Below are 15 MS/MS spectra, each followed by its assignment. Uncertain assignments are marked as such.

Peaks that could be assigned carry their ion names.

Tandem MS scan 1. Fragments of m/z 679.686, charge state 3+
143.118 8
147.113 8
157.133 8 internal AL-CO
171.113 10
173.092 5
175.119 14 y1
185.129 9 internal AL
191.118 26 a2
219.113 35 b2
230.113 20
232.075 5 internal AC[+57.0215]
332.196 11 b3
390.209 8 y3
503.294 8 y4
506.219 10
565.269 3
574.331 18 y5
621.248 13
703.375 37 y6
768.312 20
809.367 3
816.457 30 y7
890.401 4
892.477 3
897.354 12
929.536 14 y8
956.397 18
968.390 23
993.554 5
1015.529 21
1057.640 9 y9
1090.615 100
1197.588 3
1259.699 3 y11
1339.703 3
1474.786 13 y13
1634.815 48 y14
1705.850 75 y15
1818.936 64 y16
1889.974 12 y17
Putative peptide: FALAC[+57.0215]NTSDKIIEAIQSR (firm)
Mods: carbamidomethylation on C5
Calculated mass: 2036.0361 Da
From protein: Replication factor C subunit 2 (NEMVEDRAFT_v1g209082, A7SA25)
Location: 184-201
Measured neutral mass: 2036.036 Da
Stretches of unproven order: N6-T7, S8-D9, Q16-S17

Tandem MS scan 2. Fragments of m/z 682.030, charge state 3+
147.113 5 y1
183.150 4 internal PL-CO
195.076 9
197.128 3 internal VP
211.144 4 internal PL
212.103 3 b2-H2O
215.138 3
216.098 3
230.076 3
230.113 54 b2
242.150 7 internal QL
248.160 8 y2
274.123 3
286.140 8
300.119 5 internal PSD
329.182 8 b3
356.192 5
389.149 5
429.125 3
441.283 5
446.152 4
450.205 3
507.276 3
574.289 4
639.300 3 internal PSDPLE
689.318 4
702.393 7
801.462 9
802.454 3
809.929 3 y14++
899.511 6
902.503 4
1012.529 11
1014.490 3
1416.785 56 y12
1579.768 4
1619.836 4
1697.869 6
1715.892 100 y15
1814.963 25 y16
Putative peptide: TQVPSDPLEYRPTQLATK (good)
Mods: none
Calculated mass: 2043.0637 Da
From protein: Signal transducer and activator of transcription (NEMVEDRAFT_v1g241935, A7S084)
Location: 709-726
Measured neutral mass: 2043.068 Da
Stretches of unproven order: T1-Q2, S5-D6, P7-A16

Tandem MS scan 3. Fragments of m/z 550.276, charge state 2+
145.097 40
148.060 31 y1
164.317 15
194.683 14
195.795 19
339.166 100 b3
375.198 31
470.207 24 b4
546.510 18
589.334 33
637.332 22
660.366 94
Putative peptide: [-17.0265]-QLNMLQQLE (good)
Mods: cyclisation to pyroglutamate on the N-terminus
Calculated mass: 1098.5379 Da
From protein: AP complex subunit sigma (NEMVEDRAFT_v1g101531, A7S269)
Location: 134-142
Measured neutral mass: 1098.537 Da
Stretches of unproven order: Q1-N3, L5-L8

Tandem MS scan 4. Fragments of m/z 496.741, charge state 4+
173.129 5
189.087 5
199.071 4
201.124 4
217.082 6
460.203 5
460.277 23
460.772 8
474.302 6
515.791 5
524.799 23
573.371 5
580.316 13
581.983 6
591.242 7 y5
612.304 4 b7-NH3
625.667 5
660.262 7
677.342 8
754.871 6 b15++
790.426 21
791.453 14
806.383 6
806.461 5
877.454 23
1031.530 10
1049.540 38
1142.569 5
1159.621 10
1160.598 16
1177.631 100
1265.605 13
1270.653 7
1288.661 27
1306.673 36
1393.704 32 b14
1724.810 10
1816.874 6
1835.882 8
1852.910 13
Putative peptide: DGKASGISFAVFNVDDDAR (tentative); alternatively C[+57.0215]VC[+57.0215]VYGGTGISEQIAELK (speculative)
The fragments do not clearly separate these candidates.
Measured neutral mass: 1982.935 Da

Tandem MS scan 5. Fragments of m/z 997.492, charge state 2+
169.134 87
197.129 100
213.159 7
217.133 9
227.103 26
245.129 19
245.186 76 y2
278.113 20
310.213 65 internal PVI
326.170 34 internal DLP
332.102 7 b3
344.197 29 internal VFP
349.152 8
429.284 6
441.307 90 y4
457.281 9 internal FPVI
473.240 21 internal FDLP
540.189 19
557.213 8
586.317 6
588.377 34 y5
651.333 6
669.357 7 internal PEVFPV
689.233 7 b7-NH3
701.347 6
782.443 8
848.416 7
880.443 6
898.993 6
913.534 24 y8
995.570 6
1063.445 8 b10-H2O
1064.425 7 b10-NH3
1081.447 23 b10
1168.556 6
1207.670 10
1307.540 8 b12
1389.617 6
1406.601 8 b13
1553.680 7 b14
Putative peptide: GC[+57.0215]NGMSVFDLPEVFPVIL (good)
Mods: carbamidomethylation on C2
Calculated mass: 1992.9689 Da
From protein: Phytanoyl-CoA dioxygenase (NEMVEDRAFT_v1g238308, A7RHI1)
Location: 315-332
Measured neutral mass: 1992.969 Da
Stretches of unproven order: G1-N3, G4-L10, P11-E12, P15-V16

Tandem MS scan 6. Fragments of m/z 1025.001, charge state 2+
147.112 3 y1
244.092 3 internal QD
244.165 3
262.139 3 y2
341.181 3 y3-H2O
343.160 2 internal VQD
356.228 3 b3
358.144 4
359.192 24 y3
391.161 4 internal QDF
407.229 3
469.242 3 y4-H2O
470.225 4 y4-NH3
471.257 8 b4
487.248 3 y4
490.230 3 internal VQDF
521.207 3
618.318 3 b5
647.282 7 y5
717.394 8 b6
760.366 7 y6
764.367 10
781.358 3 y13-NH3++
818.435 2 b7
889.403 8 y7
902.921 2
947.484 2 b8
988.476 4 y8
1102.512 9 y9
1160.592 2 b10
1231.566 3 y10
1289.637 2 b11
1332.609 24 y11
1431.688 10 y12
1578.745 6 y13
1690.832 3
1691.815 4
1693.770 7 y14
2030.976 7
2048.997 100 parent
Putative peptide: KVQDFVTENVELC[+57.0215]QPDK (firm)
Mods: carbamidomethylation on C13
Calculated mass: 2047.9885 Da
From protein: phosphoenolpyruvate carboxykinase (GTP) (NEMVEDRAFT_v1g103590, A7S418)
Location: 19-35
Measured neutral mass: 2047.987 Da
Stretches of unproven order: K1-Q3

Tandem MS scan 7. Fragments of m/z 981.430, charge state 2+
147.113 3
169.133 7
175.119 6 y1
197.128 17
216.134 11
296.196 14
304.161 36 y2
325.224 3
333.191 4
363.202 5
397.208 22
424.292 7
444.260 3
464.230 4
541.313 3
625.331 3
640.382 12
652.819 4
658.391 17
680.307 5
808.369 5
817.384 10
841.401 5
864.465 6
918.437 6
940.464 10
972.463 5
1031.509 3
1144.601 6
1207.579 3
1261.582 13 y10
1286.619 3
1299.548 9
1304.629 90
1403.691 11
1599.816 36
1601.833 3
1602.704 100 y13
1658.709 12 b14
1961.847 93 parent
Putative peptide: MLDPEDMVETERPDER (good)
Mods: none
Calculated mass: 1960.8506 Da
From protein: Alpha actinin (NEMVEDRAFT_v1g206855, A7S4X0)
Location: 217-232
Measured neutral mass: 1960.845 Da
Stretches of unproven order: M1-D3, P4-D6, M7-D14

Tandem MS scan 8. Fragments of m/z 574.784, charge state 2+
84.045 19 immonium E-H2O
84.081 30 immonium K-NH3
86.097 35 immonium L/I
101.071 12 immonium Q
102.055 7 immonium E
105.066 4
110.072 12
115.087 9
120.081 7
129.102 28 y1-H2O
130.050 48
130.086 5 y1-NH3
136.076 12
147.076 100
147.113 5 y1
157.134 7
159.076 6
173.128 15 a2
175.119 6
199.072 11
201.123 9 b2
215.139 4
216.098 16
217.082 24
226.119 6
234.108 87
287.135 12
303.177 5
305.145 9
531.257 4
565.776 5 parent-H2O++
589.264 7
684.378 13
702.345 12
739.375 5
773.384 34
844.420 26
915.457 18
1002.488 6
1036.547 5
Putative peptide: SIEMAAAQEAK (tentative)
Measured neutral mass: 1147.553 Da

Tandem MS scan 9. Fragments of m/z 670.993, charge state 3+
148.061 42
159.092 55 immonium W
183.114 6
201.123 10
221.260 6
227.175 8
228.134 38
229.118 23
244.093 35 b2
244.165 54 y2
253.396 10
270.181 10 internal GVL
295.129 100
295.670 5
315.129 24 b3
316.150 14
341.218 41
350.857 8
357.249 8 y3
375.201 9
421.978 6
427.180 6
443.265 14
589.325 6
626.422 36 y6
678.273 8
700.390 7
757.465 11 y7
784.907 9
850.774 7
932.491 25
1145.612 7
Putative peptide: DQAYMSAVDSWMGVLLPK (good)
Mods: none
Calculated mass: 2009.9591 Da
From protein: Beta-galactosidase (NEMVEDRAFT_v1g167821, A7S8R3)
Location: 145-162
Measured neutral mass: 2009.957 Da
Stretches of unproven order: D1-Q2, Y4-W11, G13-L15, P17-K18

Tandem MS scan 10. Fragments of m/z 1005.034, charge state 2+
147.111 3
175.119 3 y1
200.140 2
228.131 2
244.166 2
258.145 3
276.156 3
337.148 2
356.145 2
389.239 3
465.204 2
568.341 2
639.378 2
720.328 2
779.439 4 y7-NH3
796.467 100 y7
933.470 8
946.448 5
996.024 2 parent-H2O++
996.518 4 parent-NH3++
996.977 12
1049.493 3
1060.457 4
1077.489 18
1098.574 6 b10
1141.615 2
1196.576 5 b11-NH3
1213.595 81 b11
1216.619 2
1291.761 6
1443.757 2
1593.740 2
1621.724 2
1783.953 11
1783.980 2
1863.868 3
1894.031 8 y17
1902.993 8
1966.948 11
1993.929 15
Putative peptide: DRGSVVLHSFDPPITNVR (tentative)
Measured neutral mass: 2008.053 Da

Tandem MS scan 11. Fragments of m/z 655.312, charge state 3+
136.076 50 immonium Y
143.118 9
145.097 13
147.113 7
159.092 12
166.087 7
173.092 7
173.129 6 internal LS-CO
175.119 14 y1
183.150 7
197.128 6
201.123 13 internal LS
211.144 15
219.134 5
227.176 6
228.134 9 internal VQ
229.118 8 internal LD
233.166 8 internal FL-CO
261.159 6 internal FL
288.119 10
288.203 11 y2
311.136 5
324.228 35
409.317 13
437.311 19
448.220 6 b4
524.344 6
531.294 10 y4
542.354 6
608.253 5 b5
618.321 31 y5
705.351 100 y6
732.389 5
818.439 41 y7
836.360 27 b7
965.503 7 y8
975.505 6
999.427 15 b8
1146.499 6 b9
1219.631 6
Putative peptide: YGVQC[+57.0215]LDYFLSSNELR (firm)
Mods: carbamidomethylation on C5
Calculated mass: 1962.9146 Da
From protein: Granulins domain-containing protein (NEMVEDRAFT_v1g214367, A7SM19)
Location: 278-293
Measured neutral mass: 1962.914 Da
Stretches of unproven order: Y1-Q4, L6-D7, N13-E14

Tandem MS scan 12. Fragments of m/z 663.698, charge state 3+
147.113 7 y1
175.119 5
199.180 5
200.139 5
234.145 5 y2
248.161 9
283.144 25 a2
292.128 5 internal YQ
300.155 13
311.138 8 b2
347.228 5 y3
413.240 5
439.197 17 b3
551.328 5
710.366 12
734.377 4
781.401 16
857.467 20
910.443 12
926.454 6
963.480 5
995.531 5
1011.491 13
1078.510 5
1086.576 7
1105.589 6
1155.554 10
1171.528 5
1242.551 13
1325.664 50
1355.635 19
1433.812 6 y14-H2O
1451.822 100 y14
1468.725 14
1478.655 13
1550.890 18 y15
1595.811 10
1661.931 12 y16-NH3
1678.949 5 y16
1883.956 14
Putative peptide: FYQVPGLSTGKHEVVLSK (good)
Mods: none
Calculated mass: 1988.0731 Da
From protein: Phosphoribosylformylglycinamidine synthase (NEMVEDRAFT_v1g79992, A7RFF5)
Location: 8-25
Measured neutral mass: 1988.072 Da
Stretches of unproven order: F1-Y2, P5-V15

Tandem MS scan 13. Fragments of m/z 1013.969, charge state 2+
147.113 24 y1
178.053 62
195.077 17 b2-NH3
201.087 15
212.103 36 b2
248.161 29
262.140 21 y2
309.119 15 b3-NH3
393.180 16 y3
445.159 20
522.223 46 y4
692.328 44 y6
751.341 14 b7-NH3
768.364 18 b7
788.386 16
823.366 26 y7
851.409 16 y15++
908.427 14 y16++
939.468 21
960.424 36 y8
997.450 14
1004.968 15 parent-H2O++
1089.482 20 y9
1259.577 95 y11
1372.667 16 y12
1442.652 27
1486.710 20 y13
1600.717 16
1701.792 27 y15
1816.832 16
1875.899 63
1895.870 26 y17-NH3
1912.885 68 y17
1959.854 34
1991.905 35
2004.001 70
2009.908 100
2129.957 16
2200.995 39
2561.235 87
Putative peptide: NPNTNNLGLEHMGIEMDK (firm)
Mods: none
Calculated mass: 2025.9248 Da
From protein: Glutathione reductase (NEMVEDRAFT_v1g164144, A7RYC0)
Location: 271-288
Measured neutral mass: 2025.923 Da
Stretches of unproven order: T4-N5, G8-L9, G13-I14

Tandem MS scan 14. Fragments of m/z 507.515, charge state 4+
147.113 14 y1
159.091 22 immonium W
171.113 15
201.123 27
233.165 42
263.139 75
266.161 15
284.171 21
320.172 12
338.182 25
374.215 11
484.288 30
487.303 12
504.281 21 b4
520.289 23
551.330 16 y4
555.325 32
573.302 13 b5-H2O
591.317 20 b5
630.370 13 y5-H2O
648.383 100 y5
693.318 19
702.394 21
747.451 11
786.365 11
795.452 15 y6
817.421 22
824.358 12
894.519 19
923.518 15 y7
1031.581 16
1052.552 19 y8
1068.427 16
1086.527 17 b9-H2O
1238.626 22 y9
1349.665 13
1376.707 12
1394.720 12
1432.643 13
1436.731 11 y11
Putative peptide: KFDISPTWEQFPTFRK (firm)
Mods: none
Calculated mass: 2026.0312 Da
Measured neutral mass: 2026.031 Da
Stretches of unproven order: K1-I4, P6-T7, T13-R15

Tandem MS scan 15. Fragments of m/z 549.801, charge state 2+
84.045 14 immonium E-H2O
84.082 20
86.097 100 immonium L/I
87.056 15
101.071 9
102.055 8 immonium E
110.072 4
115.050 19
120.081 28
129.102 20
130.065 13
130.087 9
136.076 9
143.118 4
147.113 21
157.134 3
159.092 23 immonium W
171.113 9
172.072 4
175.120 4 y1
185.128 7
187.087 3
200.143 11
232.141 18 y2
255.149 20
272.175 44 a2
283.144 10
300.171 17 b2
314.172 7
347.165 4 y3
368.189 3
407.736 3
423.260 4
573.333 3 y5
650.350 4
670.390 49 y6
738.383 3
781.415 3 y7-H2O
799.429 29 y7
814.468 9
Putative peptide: WLEPLLDGR (firm)
Mods: none
Calculated mass: 1097.5869 Da
From protein: Acyl-CoA dehydrogenase family member 10 (NEMVEDRAFT_v1g102677, A7S305)
Location: 739-747
Measured neutral mass: 1097.587 Da
Stretches of unproven order: W1-L2

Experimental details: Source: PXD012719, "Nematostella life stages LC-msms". Sample organism: Nematostella vectensis. Protease for the digest: trypsin. The instrument in this experiment was Q Exactive. Multiply charged fragments may be listed at their singly charged m/z, since the data were charge-deconvoluted.